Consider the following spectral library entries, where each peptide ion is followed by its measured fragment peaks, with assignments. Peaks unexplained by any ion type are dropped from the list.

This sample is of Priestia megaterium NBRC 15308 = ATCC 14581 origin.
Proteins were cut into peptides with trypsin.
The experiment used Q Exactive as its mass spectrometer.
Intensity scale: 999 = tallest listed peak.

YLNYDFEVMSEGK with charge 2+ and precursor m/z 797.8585
120.080 60 imm F
129.102 113 y1-H2O
130.086 32 y1-NH3
136.076 999 imm Y
147.113 37 y1
186.124 52 y2-H2O
204.134 97 y2
228.134 19 internal LN
249.160 443 a2
277.155 112 b2
315.166 36 y3-H2O
391.198 48 b3
420.208 92 y4
551.248 75 y5
650.313 55 y6
779.358 21 y7
926.425 32 y8
1041.460 37 y9
Estimated probability: 99%